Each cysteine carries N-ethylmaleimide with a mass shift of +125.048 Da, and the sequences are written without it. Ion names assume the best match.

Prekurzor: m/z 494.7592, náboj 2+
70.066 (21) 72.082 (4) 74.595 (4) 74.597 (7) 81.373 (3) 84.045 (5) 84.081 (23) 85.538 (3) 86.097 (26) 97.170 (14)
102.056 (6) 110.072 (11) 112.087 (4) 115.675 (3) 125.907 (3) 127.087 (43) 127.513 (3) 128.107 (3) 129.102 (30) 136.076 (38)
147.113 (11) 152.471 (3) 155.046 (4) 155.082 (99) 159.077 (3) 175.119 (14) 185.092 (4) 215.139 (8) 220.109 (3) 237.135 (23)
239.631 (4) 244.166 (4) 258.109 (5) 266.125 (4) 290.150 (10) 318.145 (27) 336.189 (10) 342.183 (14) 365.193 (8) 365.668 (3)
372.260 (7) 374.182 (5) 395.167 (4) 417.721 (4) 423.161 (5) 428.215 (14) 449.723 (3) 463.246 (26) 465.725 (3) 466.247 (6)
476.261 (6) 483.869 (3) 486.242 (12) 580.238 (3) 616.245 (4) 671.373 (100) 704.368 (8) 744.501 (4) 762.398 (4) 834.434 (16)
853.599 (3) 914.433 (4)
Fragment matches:
147.113  y1 +K
244.166  y2 +P
372.260  y3 +K
671.373  y6 +PSD
336.189  y6 2+
834.434  y7 +Y
417.721  y7 2+
466.247  y8 2+ +P
155.082  b2 +GP
318.145  b3 +Y
129.102  y1-H2O
127.087  a2
290.150  a3
486.242  prec-NH3 2+
185.092  internal PS
428.215  internal PSDK
70.066  imm. P
84.081  imm. K-NH3
136.076  imm. Y
Candidate peptides:
* GPYPSDKPK, probability 99%
Monoisotopic mass: 987.5025 Da
Bond coverage: 6 of 8
Protein's organism: Drosophila melanogaster
Residues whose order the peaks leave open: P4-D6

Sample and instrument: Sample from Drosophila melanogaster. Conditions of this sample: strain: S2R+; material: cells; genotype: control knockdown (lacZ dsRNA). Cleaved with trypsin. The mass spectrometer used was Q Exactive Plus, with HCD as the fragmentation method.